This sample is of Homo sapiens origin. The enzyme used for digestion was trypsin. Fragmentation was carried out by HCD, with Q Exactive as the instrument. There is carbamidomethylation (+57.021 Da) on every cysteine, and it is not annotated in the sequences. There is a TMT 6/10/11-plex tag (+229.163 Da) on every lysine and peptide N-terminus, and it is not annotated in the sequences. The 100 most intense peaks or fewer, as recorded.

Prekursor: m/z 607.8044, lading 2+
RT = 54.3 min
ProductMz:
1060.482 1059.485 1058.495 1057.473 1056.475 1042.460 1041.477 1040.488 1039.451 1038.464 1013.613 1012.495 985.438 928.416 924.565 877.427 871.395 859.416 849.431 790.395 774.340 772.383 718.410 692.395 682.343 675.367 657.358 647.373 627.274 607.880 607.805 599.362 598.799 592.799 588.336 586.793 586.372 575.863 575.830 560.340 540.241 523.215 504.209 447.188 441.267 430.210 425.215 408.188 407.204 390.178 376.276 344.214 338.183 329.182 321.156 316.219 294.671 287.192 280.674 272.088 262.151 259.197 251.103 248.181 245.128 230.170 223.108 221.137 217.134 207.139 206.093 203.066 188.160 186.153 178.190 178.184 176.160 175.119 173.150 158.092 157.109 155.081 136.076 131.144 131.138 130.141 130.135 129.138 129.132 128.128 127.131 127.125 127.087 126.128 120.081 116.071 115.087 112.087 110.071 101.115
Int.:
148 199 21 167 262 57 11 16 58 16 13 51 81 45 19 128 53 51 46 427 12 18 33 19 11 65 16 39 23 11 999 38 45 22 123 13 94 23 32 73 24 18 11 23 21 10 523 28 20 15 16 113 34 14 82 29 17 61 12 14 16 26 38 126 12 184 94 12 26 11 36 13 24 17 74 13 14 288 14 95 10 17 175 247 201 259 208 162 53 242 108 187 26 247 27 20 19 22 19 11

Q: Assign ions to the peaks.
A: 175.119 = y1; 338.183 = y2; 425.215 = y3; 540.241 = y4; 627.274 = y5; 774.340 = y6; 871.395 = y7; 928.416 = y8; 287.192 = b1; 344.214 = b2; 441.267 = b3; 588.336 = b4; 675.367 = b5; 790.395 = b6; 877.427 = b7; 1040.488 = b8; 157.109 = y1-H2O; 158.092 = y1-NH3; 321.156 = y2-NH3; 407.204 = y3-H2O; 408.188 = y3-NH3; 523.215 = y4-NH3; 657.358 = b5-H2O; 772.383 = b6-H2O; 859.416 = b7-H2O; 259.197 = a1; 316.219 = a2; 560.340 = a4; 647.373 = a5; 849.431 = a7; 1012.495 = a8; 598.799 = precursor-H2O²⁺; 607.805 = precursor²⁺; 127.087 = internal-GP-CO; 155.081 = internal-GP; 203.066 = internal-SD; 217.134 = internal-PF-CO; 223.108 = internal-SY-CO; 245.128 = internal-PF; 251.103 = internal-SY; 447.188 = internal-PFSD; 112.087 = imm(R-NH3); 120.081 = imm(F); 136.076 = imm(Y); 230.170 = cleaved tag; 126.128 = tag reporter; 127.125 = tag reporter; 127.131 = tag reporter; 128.128 = tag reporter; 129.132 = tag reporter; 129.138 = tag reporter; 130.135 = tag reporter; 130.141 = tag reporter; 131.138 = tag reporter; 131.144 = tag reporter

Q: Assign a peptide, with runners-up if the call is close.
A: GGPFSDSYR (99%)

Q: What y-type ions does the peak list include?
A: y1, y2, y3, y4, y5, y6, y7 and y8.

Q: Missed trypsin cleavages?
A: No missed sites.